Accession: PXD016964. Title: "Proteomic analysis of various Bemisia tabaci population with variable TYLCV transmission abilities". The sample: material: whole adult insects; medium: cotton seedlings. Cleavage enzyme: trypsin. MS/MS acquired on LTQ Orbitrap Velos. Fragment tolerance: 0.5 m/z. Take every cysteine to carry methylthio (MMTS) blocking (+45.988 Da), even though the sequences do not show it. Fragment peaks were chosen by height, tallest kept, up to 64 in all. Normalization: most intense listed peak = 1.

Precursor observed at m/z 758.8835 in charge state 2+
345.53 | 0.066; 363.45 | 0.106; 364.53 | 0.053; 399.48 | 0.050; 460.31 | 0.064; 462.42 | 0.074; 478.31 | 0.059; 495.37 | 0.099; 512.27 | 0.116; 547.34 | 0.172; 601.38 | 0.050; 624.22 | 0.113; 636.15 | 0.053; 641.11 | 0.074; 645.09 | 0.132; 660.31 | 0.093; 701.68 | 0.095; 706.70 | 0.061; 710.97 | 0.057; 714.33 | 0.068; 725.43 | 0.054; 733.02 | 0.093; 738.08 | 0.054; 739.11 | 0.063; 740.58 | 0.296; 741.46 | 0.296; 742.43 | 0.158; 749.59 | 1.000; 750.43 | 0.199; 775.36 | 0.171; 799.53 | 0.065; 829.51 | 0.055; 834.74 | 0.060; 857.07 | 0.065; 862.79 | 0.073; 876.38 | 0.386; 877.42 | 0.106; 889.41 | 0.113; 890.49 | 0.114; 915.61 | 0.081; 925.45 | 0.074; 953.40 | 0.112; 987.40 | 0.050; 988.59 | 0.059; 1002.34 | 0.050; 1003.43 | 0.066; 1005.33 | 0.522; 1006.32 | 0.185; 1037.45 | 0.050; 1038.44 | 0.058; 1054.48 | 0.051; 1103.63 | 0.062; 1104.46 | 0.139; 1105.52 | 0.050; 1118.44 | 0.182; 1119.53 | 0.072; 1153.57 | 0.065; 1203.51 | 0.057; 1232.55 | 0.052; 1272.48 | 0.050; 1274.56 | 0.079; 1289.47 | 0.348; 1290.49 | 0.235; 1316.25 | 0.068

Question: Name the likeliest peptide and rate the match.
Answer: NIGNLETDLSDGLR, 99%

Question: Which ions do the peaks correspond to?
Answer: {"y4": 460.31, "b5-NH3": 495.37, "b5": 512.27, "y5": 547.34, "b6-NH3": 624.22, "b6": 641.11, "y6": 660.31, "y13++": 701.68, "a7": 714.33, "b7-NH3": 725.43, "prec-H2O++": 749.59, "y7": 775.36, "y8": 876.38, "y8 M+1": 877.42, "b9-NH3": 953.40, "y9-H2O": 987.40, "y9": 1005.33, "y9 M+1": 1006.32, "y10": 1118.44, "y10 M+1": 1119.53, "y11": 1232.55, "y12-NH3": 1272.48, "y12": 1289.47, "y12 M+1": 1290.49}

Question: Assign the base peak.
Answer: mz=749.59; ion=prec-H2O++; description=the whole peptide after loss of water

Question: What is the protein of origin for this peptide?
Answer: Calponin-homology (CH) domain-containing protein (BEMITA_LOCUS7431, A0A9P0A801), residues 58 to 71.

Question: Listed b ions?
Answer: b5 and b6.

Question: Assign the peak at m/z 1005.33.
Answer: The peak at m/z 1005.33 comes from y9, that is, the last 9 residues (ETDLSDGLR), charge 1+.